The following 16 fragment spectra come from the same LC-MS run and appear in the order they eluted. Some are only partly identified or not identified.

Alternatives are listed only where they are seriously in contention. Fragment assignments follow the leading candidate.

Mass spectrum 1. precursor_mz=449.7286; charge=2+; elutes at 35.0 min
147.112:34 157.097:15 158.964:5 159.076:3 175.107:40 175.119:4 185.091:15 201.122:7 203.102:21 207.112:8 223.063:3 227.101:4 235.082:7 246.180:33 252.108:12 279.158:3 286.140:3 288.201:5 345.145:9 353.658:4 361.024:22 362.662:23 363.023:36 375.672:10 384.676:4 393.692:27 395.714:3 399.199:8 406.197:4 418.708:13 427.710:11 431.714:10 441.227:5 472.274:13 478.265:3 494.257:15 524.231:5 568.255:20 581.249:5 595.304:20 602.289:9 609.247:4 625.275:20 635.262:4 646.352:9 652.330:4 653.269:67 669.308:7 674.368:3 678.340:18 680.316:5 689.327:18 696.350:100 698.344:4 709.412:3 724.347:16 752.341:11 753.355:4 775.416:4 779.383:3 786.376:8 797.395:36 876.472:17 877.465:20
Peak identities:
147.112	y1
175.107	a2
185.091	b2-18
203.102	b2
246.180	y2
286.140	b3-18
399.199	y7(2+)
494.257	y4
595.304	y5
625.275	a6
635.262	b6-18
653.269	b6
678.340	y6-18
696.350	y6
724.347	a7
752.341	b7
779.383	y7-18
797.395	y7
Proposed peptide: TTTTPEVK with a sodium ion in place of a proton (+21.982 Da); the site is not settled [highly likely]
Protein's organism: Rattus norvegicus

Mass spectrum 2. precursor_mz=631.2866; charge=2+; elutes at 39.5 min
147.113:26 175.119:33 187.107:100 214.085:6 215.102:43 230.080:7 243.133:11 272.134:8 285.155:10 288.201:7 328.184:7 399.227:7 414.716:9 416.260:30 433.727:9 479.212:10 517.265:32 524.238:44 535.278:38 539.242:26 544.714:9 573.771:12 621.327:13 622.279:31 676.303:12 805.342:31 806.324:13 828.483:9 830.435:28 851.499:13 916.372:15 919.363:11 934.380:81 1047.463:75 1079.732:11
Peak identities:
147.113	y1
187.107	a2
215.102	b2
243.133	int(IE)
328.184	b3
524.238	y9(2+)
539.242	y5
573.771	y10(2+)
622.279	parent-18(2+)
676.303	y6
805.342	y7
916.372	y8-18
934.380	y8
1047.463	y9
Proposed peptide: DVIEEHGPSEK + a sodium ion in place of a proton (+21.982 Da) (site open) [highly likely]

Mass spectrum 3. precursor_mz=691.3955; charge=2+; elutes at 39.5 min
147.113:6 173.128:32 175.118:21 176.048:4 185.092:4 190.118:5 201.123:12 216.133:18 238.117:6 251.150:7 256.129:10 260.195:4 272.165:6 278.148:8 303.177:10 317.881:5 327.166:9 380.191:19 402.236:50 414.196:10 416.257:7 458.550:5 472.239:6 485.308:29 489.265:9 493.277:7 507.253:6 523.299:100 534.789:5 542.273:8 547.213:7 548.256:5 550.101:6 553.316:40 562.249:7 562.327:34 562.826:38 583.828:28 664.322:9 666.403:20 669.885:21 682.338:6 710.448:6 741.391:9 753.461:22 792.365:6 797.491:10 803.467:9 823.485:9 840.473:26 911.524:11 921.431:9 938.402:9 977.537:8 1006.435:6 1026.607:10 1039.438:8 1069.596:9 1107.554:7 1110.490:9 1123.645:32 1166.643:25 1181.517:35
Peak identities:
147.113	y1
216.133	b2
260.195	y2
485.308	y5
583.828	y12(2+)
753.461	y7
911.524	y9
1069.596	y11
1166.643	y12
Proposed peptide: SKPSAASPK[Carbamyl]PGALK [highly likely]
Formula: C60H104N18O19 | Precursor error: +2.8 ppm | Protein's organism: Rattus norvegicus | Residues the ladder does not order: S1-K2, S4-A5, A6-S7, P8-K9, P10-A12

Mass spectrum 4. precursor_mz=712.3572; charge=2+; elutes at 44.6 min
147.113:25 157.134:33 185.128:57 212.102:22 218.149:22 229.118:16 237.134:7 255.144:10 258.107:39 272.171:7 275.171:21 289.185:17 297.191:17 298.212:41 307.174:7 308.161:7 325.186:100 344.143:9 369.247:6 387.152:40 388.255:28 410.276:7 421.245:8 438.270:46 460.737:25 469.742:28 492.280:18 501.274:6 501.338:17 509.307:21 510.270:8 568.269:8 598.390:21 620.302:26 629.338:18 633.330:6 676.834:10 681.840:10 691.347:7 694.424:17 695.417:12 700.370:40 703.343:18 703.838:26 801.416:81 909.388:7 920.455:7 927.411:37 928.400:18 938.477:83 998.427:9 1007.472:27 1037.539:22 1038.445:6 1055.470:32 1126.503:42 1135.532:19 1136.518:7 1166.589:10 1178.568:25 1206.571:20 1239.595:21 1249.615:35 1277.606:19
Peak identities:
147.113	y1
157.134	a2
185.128	b2
218.149	y2
289.185	y3
298.212	b3
369.247	b4
568.269	y5
620.302	y12(2+)
676.834	y13(2+)
927.411	y9
1007.472	b10
1038.445	y10-17
1055.470	y10
1126.503	y11
1135.532	b11
1178.568	a12
1206.571	b12
1239.595	y12
1249.615	a13
1277.606	b13
Proposed peptide: ALLAQGQSSEQAAK with a sodium ion in place of a proton (+21.982 Da) (unlocalised) [highly likely]
Protein's organism: Rattus norvegicus

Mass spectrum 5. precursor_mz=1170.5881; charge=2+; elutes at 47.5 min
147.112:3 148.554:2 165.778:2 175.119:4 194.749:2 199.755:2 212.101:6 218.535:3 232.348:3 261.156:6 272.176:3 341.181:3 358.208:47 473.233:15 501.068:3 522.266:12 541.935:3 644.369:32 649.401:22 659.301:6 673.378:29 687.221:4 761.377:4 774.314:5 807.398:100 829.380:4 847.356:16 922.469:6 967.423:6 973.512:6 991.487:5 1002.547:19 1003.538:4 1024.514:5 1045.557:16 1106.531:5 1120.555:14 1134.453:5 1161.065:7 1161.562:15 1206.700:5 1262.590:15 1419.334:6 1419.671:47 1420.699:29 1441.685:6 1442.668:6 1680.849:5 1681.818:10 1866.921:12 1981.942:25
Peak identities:
147.112	y1
261.156	y2
341.181	y3-17
358.208	y3
473.233	y4
659.301	y6
774.314	y7
829.380	y16-18(2+)
991.487	b19(2+)
1134.453	y11
1161.065	parent-18(2+)
1161.562	parent-17(2+)
1441.685	y14-18
1442.668	y14-17
1680.849	b16
1866.921	b18
1981.942	b19
Proposed peptide: KPARPNSEVLLSGSEDADDPNK isolated at M+1 [highly likely]
Formula: C97H159N29O38 | Residues the ladder does not order: K1-L11, S12-E15, A17-D18

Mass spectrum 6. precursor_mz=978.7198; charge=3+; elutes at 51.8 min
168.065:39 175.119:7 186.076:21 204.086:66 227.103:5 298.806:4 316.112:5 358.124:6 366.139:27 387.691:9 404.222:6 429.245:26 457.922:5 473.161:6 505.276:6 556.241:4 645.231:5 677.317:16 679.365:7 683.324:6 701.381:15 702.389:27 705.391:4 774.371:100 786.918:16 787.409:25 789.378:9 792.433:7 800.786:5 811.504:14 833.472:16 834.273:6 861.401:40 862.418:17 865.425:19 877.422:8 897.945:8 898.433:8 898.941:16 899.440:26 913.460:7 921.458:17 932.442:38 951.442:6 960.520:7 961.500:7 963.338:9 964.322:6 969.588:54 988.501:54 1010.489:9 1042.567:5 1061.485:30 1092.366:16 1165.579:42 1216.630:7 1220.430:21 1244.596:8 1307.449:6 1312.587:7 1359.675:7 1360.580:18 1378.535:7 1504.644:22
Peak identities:
175.119	y1
316.112	int(AED)
387.691	y7(2+)
404.222	y3
473.161	b8-18(2+)
645.231	b11-18(2+)
677.317	y6
774.371	y7
861.401	y8
932.442	y9
963.338	b8
1061.485	y10
1092.366	b9
1220.430	b10
1307.449	b11
Proposed peptide: HEYDDSSEEQSAEDSYEASPGSETQR isolated at M+1 [highly likely]
Formula: C117H169N33O56 | Protein's organism: Rattus norvegicus | Residues the ladder does not order: H1-E8, A12-Y16, G21-E23, T24-Q25

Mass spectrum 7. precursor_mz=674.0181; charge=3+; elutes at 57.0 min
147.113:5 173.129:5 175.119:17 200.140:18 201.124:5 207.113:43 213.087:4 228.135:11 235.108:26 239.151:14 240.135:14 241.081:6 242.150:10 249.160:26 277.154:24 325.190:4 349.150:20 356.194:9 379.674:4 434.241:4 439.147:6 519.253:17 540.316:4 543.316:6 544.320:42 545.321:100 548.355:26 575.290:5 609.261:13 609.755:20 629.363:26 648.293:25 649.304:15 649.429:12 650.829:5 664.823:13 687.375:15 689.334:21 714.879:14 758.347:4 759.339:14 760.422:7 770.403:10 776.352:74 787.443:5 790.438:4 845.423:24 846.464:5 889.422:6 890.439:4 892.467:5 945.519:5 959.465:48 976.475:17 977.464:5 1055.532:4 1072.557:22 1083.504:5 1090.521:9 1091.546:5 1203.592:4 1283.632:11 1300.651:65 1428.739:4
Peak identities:
175.119	y1
207.113	a2
235.108	b2
349.150	b3
356.194	int(NIQ)
379.674	y6-18(2+)
519.253	y4
648.293	y5
650.829	y11(2+)
714.879	y12(2+)
758.347	y6-18
759.339	y6-17
770.403	y13-17(2+)
776.352	y6
892.467	y15(2+)
976.475	y8
1090.521	y9
1203.592	y10
1283.632	y11-17
1300.651	y11
1428.739	y12
Proposed peptide: YANIQKPLNSIQENTER isolated at M+2 [almost certain]
Formula: C86H140N26O30 | Residues the ladder does not order: Y1-A2, I4-Q5, S10-I11, N14-E16

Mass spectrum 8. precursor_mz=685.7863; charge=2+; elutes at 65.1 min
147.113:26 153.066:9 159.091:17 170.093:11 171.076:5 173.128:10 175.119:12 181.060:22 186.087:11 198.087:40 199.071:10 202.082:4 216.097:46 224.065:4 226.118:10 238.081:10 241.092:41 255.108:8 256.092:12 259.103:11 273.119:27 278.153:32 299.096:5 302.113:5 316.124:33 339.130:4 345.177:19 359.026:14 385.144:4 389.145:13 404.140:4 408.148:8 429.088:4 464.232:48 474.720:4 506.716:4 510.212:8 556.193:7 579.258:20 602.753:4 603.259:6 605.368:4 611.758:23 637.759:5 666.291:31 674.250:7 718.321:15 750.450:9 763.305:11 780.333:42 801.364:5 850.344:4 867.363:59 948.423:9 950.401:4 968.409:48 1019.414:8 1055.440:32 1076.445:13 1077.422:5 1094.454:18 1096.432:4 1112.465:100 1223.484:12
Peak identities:
147.113	y1
159.091	imm. W
186.087	int(QG)
202.082	int(SN)
241.092	b2-18
255.108	int(QGS-18)
259.103	b2
273.119	int(QGS)
278.153	y2
299.096	b3-17
302.113	int(DW)
316.124	b3
385.144	b4-18
389.145	int(SDW)
404.140	int(SNSD)
464.232	y3
579.258	y4
611.758	y11-18(2+)
666.291	y5
763.305	y6-17
780.333	y6
850.344	y7-17
867.363	y7
950.401	y8-18
968.409	y8
1055.440	y9
1094.454	y10-18
1112.465	y10
Proposed peptide: [Carbamyl]-SQGSTSNSDWMK [highly likely]
Formula: C54H83N17O23S | Precursor error: +0.9 ppm | Protein's organism: Rattus norvegicus | Residues the ladder does not order: S1-Q2

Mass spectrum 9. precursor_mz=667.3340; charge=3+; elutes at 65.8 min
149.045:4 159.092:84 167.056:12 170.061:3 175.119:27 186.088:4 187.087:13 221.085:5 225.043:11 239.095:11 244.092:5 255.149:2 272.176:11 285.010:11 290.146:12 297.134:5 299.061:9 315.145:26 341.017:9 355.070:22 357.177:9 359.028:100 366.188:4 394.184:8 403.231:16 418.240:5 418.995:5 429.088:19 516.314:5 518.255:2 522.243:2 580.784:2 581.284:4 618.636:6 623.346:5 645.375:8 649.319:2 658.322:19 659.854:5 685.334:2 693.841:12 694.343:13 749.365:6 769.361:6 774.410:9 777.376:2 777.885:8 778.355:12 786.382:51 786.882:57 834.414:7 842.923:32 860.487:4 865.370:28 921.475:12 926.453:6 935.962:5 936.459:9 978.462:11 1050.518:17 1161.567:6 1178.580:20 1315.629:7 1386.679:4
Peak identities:
159.092	imm. W
175.119	y1
186.088	int(GQ)
244.092	int(EN)
290.146	y2
297.134	b3-18
315.145	b3
357.177	int(ENL)
394.184	int(GQAH)
418.240	y3
580.784	y9-18(2+)
581.284	y9-17(2+)
649.319	y10-18(2+)
658.322	y10(2+)
685.334	y11-17(2+)
693.841	y11(2+)
694.343	y11(2+) M+1
774.410	y6
777.376	y13-18(2+)
777.885	y13-18(2+) M+1
786.382	y13(2+)
786.882	y13(2+) M+1
834.414	y14-17(2+)
842.923	y14(2+)
921.475	y7
935.962	y15(2+)
936.459	y15(2+) M+1
1050.518	y8
1178.580	y9
1315.629	y10
1386.679	y11
Proposed peptide: GAWLGQAHQEFENLKDR isolated at M+1 [almost certain]
Formula: C88H131N27O27 | Protein's organism: Rattus norvegicus | Residues the ladder does not order: G1-A2, G5-Q6, E12-L14

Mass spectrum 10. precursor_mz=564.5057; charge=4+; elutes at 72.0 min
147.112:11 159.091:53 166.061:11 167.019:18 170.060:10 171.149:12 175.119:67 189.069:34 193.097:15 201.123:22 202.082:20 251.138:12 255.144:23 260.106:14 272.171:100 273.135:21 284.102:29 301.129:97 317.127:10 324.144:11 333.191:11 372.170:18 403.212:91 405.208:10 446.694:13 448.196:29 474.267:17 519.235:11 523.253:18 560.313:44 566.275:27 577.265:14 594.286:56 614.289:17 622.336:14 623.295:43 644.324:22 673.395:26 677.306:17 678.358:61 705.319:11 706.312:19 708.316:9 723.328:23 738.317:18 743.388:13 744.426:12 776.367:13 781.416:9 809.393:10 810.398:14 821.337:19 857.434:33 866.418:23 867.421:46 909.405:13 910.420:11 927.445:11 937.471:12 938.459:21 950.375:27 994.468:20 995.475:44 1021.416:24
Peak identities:
159.091	imm. W
175.119	y1
255.144	y2-17
272.171	y2
273.135	a2
301.129	b2
317.127	int(QMG)
403.212	y3
448.196	b3
519.235	b4
566.275	y4
614.289	b10(2+)
623.295	y5
677.306	b6
708.316	b12(2+)
738.317	y6
776.367	b7
Proposed peptide: YHFATGVWHQMGTDGYMPR isolated at M+1 [almost certain]
Formula: C102H140N28O27S2 | Protein's organism: Rattus norvegicus | Residues the ladder does not order: Y1-H2, T5-G6, W8-Q10, M11-G12

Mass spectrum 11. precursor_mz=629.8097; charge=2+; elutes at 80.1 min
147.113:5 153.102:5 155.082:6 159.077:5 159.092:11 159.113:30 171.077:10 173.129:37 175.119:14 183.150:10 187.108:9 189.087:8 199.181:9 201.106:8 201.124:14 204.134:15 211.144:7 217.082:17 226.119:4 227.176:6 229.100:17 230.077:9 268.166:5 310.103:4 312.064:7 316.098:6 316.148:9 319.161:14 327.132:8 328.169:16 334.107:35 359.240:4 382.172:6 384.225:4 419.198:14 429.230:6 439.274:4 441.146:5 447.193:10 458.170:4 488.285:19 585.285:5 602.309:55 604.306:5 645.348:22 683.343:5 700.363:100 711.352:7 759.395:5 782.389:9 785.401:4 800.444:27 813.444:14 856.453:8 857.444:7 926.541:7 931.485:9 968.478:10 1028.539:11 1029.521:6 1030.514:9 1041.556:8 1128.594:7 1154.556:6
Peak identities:
175.119	y1
230.077	b2
310.103	b3-17
327.132	b3
441.146	b4-17
458.170	b4
585.285	y5-17
602.309	y5
800.444	y7
931.485	y8
1028.539	y9
Proposed peptide: DNPMVVPLCNR isolated at M+1 [almost certain]
Formula: C52H88N16O16S2 | Residues the ladder does not order: D1-N2, P7-N10

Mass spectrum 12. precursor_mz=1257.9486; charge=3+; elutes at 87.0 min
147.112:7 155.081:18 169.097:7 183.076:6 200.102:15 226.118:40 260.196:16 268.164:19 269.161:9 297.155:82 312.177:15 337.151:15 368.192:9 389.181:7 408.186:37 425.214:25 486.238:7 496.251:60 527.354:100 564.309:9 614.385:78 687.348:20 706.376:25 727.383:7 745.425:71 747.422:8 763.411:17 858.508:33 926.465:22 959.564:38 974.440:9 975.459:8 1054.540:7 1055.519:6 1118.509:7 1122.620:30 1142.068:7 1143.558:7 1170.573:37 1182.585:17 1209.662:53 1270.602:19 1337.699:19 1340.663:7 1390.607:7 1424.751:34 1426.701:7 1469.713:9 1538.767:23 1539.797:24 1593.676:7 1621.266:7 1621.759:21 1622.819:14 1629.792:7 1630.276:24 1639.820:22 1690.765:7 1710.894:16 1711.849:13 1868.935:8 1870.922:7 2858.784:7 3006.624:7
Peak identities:
147.112	y1
155.081	int(PG)
169.097	int(PA)
183.076	b2-17
200.102	b2
226.118	int(QP)
260.196	y2
268.164	int(PAV)
269.161	a3
297.155	b3
337.151	b4-17
408.186	b5-17
425.214	b5
496.251	b6
527.354	y5
614.385	y6
745.425	y7
858.508	y8
926.465	y18-17(2+)
959.564	y9
1122.620	y10
1209.662	y11
1337.699	y12
1424.751	y13
1622.819	y15-17
1639.820	y15
1868.935	y18
Proposed peptide: AQPGAAP[Oxidation]GLYQQSAEGSSGQGTATNSQSYTIMSPAVLK isolated at M+2 [highly likely]
Formula: C159H253N45O59S | Protein's organism: Rattus norvegicus | Residues the ladder does not order: A1-Q2, G4-A5, P7-Q20, G21-A23, T24-N25, P34-V36

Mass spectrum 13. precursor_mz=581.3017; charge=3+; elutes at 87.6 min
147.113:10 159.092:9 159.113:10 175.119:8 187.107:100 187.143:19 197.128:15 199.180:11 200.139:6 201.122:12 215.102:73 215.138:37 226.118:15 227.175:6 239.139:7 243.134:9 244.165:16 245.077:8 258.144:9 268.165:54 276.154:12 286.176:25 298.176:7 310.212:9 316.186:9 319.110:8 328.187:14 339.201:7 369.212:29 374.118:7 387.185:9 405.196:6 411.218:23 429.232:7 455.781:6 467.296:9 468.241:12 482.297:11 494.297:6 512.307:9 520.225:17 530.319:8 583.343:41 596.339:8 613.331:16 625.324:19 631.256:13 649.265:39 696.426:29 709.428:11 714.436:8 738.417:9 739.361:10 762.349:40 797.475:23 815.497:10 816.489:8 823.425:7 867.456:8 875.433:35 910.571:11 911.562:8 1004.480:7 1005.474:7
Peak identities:
147.113	y1
258.144	y2-18
276.154	y2
339.201	int(PQL)
374.118	int(EDE)
387.185	y3-18
405.196	y3
467.296	int(IKPQ)
468.241	int(PQLE)
520.225	y4
625.324	b5
631.256	y5-18
649.265	y5
738.417	b6
762.349	y6
867.456	b7
875.433	y7
1004.480	y8
Proposed peptide: [Carbamyl]-DIKPQLELIEDEEK [about even]; DIK[Carbamyl]PQLELIEDEEK [less likely]
Same sequence; the site is what is uncertain.

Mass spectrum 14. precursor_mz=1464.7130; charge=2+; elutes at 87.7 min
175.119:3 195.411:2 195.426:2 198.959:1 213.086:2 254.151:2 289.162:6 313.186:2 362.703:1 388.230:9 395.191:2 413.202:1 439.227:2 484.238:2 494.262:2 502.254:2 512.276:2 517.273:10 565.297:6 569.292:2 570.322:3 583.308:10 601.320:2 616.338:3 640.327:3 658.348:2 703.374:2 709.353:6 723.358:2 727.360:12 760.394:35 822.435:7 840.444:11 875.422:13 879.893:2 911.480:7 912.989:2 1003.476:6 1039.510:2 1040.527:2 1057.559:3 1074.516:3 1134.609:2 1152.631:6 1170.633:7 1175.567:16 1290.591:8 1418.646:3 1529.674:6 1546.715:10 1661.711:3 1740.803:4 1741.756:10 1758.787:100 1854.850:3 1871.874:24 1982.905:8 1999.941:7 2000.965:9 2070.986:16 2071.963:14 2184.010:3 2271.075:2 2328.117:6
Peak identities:
175.119	y1
213.086	int(PD)
254.151	b3-18
289.162	y2
313.186	int(LAQ)
388.230	y3
484.238	b5-18
502.254	b5
517.273	y4
583.308	b6-18
601.320	b6
616.338	y5
640.327	b7-18
658.348	b7
703.374	y6
727.360	b8-18
760.394	y7
840.444	b9-18
875.422	y8
879.893	y16(2+)
911.480	b10-18
1003.476	y9
1040.527	b11-17
1057.559	b11
1074.516	y10
1152.631	b12-18
1170.633	b12
1175.567	y11
1290.591	y12
1418.646	y13
1529.674	y14-17
1546.715	y14
1661.711	y15
1740.803	y16-18
1741.756	y16-17
1758.787	y16
1854.850	y17-17
1871.874	y17
1982.905	y18-17
1999.941	y18
2070.986	y19
2184.010	y20
2271.075	y21
2328.117	y22
Proposed peptide: ASLETVGSLAQLPDQQDTAQDGSVEVNR [almost certain]
Formula: C120H198N36O49 | Precursor error: +0.2 ppm | Protein's organism: Rattus norvegicus | Residues the ladder does not order: A1-T5

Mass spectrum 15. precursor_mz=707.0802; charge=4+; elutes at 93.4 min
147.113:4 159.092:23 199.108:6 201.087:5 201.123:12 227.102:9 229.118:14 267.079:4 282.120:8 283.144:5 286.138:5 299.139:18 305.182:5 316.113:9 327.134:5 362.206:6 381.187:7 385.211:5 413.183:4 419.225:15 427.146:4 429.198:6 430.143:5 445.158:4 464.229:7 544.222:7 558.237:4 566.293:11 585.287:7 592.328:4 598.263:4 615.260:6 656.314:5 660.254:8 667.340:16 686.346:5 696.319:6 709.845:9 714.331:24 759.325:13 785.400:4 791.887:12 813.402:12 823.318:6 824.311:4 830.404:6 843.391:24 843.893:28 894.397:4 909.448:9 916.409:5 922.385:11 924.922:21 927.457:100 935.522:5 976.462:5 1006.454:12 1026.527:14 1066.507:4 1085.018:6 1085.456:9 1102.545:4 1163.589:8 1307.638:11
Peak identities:
147.113	y1
201.123	a2
229.118	b2
305.182	y3
316.113	int(AED)
362.206	y4
419.225	y5
429.198	b4
430.143	int(YYC)
445.158	int(EAED)
464.229	y9(2+)
544.222	b5
566.293	y6
667.340	y7
830.404	y8
909.448	y9-18
927.457	y9
Proposed peptide: VEAEDVGVYYCAN[Deamidated]LQELPYTFGGGTK isolated at M+1 [more likely than not]; VEAEDVGVYYCANLQ[Deamidated]ELPYTFGGGTK isolated at M+1 [less likely]

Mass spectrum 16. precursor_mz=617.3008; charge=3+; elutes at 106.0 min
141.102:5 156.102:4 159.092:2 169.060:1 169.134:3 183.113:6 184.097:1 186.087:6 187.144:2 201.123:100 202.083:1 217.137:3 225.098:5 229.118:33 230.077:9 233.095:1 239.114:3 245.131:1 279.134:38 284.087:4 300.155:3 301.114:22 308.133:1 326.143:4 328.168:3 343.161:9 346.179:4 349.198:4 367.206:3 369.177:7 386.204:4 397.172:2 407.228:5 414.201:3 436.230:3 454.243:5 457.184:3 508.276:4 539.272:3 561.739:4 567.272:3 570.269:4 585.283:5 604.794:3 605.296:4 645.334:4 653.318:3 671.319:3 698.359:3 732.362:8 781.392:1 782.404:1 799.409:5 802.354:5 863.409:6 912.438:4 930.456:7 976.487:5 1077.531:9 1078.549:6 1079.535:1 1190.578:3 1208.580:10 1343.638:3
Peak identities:
186.087	int(AN)
201.123	a2
202.083	int(ND-28)
217.137	int(IM-28)
225.098	int(SH)
229.118	b2
230.077	int(ND)
233.095	int(MT)
239.114	int(HT)
245.131	int(IM)
279.134	y2
300.155	b3
301.114	int(AND)
308.133	int(SHT-18)
326.143	int(SHT)
328.168	int(IMT-18)
343.161	int(NDI)
346.179	int(IMT)
349.198	int(HTK-18)
367.206	int(HTK)
386.204	a4
397.172	b4-17
407.228	y3
414.201	b4
454.243	int(SHTK)
457.184	int(MSHT)
508.276	y4
539.272	y9(2+)
604.794	y10(2+)
605.296	y10(2+) M+1
645.334	y5
732.362	y6
863.409	y7
976.487	y8
1077.531	y9
1190.578	y10-18
1208.580	y10
Proposed peptide: DLANDIMTLMSHTKPY [almost certain]
Formula: C80H128N20O26S2 | Precursor error: +3.0 ppm | Protein's organism: Rattus norvegicus | Residues the ladder does not order: D1-L2, D5-I6, P15-Y16

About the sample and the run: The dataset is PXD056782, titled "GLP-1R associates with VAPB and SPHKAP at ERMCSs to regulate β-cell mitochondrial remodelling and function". Taxonomy: Rattus norvegicus. Anti-FLAG bead pull-down of SNAP/FLAG-hGLP-1R from INS-1 832/3 lysates; on-bead trypsin digestion in 1 M urea, C18 desalting; nano-LC on 75 cm C18 column, 90 min gradient; Q Exactive positive-mode DDA top-12 HCD. The sample: material: beta cell line (insulinoma cells); extract: anti-FLAG co-immunoprecipitate, on-bead tryptic digest. The digesting enzyme was trypsin. Fragmentation: HCD; instrument: Q Exactive.